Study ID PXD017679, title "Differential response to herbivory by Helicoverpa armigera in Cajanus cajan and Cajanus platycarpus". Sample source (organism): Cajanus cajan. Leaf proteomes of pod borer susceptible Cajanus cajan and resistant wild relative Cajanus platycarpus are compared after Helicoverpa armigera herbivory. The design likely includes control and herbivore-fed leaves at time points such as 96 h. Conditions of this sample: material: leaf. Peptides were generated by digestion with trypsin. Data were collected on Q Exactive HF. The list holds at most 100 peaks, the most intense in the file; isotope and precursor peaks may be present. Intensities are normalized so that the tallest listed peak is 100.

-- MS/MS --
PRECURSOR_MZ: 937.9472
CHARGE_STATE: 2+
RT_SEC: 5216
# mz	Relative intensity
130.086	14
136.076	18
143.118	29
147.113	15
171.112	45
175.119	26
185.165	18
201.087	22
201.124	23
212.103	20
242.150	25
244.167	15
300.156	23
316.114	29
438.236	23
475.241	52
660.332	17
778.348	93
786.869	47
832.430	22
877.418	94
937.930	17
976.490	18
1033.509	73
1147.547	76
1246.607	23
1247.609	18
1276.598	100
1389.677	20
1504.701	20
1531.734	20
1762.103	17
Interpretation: GLAEDIENGVVSTDWNR
Reliability: 99%
Mods: none | Mass error: -0.4 ppm | Share of listed intensity explained: 67% | Cleavages seen: 12 of 16 | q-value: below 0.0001 | Species: Cajanus cajan | Stretches of unproven order: G1-L2, S12-D14, W15-N16
Ion assignments: 143.118 -> a(2), 171.112 -> b(2), 175.119 -> y(1), 201.087 -> int. AE, 242.150 -> b(3), 316.114 -> int. AED, 475.241 -> y(3), 778.348 -> y(6), 877.418 -> y(7), 976.490 -> y(8), 1033.509 -> y(9), 1147.547 -> y(10), 1276.598 -> y(11), 1389.677 -> y(12), 1504.701 -> y(13)